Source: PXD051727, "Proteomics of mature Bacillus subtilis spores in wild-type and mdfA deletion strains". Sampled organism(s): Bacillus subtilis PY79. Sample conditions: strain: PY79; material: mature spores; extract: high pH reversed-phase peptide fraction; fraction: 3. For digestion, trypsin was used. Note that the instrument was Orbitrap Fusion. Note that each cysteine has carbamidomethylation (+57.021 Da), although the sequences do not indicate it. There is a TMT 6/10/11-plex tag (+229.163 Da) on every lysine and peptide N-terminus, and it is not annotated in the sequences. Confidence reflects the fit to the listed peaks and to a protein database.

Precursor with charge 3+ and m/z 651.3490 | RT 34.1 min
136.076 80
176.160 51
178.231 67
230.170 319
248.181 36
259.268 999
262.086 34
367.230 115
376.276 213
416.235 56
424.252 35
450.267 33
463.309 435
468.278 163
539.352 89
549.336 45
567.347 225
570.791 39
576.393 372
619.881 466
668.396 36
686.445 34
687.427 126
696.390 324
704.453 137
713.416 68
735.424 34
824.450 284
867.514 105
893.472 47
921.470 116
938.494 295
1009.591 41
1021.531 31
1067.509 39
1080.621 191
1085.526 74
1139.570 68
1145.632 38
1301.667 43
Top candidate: HTVEQNM[+15.9949]YQLSK
Conf.: secure, 99%
Mods: oxidation on M7 | Elemental formula: C79[13C]8H140N20[15N]2O26S | Theoretical neutral mass: 1951.0239 Da | Precursor error: +0.7 ppm | Matched intensity: 62% | Backbone bonds with an ion: 11 of 11 | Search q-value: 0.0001 | Source protein: ATP-dependent 6-phosphofructokinase (pfkA, O34529) | Protein positions: 304-315 | Taxon: Bacillus subtilis | Residues the ladder does not order: none
Fragment ions: 136.08 [immonium Y]; 230.17 [cleaved tag]; 262.09 [int. NM[+15.9949]]; 367.23 [b1]; 376.28 [y1]; 450.27 [b2-H2O]; 463.31 [y2]; 468.28 [b2]; 539.35 [a3]; 549.34 [b3-H2O]; 567.35 [b3]; 576.39 [y3]; 668.40 [a4]; 686.45 [y4-H2O]; 687.43 [y4-NH3]; 696.39 [b4]; 704.45 [y4]; 824.45 [b5]; 867.51 [y5]; 921.47 [b6-NH3]; 938.49 [b6]; 1021.53 [b7-CH4SO]; 1067.51 [b7-H2O]; 1085.53 [b7]